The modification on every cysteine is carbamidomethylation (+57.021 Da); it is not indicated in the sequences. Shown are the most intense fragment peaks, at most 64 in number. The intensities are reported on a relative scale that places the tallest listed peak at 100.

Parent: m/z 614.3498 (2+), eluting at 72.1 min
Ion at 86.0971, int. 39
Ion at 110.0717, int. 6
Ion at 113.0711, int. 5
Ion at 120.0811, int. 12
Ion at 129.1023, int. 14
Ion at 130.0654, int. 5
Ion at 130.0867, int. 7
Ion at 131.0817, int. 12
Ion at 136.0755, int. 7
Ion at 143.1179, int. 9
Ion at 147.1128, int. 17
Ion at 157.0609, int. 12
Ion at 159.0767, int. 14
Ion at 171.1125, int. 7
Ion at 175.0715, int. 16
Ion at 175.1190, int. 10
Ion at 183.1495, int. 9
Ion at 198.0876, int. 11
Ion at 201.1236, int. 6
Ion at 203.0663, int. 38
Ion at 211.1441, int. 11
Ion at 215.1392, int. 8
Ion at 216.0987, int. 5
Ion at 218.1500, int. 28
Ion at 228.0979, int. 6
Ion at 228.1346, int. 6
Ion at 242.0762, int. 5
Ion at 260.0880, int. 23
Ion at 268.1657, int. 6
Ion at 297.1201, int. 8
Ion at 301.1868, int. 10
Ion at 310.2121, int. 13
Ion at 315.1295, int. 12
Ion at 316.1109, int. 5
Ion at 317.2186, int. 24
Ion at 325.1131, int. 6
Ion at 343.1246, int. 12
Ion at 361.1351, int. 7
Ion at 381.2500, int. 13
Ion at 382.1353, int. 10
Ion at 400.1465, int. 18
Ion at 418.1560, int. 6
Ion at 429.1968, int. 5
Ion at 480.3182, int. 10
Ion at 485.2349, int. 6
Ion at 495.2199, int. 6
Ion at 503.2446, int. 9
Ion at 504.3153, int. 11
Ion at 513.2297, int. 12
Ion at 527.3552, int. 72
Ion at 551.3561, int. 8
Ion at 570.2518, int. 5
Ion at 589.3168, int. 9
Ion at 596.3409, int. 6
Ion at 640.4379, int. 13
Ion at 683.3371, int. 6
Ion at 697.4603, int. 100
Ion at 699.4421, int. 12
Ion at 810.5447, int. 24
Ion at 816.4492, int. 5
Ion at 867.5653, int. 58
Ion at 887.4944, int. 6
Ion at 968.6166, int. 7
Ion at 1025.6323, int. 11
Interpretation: SDGTGLGLPIVAK (confidence 99%)
Modified residues: none
Theoretical neutral mass: 1226.6871 Da
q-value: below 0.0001
Precursor neutral mass: 1226.685 Da
Assigned peaks: 697.4603 y7, 527.3552 y5, 867.5653 y9, 86.0971 immonium L/I, 203.0663 b2, 218.1500 y2, 317.2186 y3, 810.5447 y8, 260.0880 b3, 400.1465 b5-H2O, 147.1128 y1, 175.0715 a2, 129.1023 y1-H2O, 159.0767 internal-GT, 310.2121 internal-PIV, 381.2500 internal-LGLP, 640.4379 y6, 513.2297 b6-H2O, 343.1246 b4-H2O, 131.0817 internal-GT-CO, 211.1441 internal-LP, 1025.6323 y11, 198.0876 internal-GTG-H2O, 504.3153 y11-H2O 2+, 143.1179 internal-GL-CO, 183.1495 internal-LP-CO, 361.1351 b4, 171.1125 internal-GL, 130.0867 y1-NH3, 968.6166 y10, 228.1346 internal-GLG, 418.1560 b5, 201.1236 y2-NH3, 683.3371 b8-H2O, 268.1657 internal-GLP, 216.0987 internal-GTG, 242.0762 b3-H2O, 570.2518 b7-H2O

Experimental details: Sample source (organism): Methylocystis hydrogenophila. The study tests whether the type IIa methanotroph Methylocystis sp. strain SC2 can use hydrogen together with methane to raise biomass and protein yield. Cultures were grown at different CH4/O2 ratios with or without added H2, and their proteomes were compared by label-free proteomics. Recorded for this sample: strain: SC2; material: cells. The protease used was trypsin. Instrument for these spectra: Q Exactive.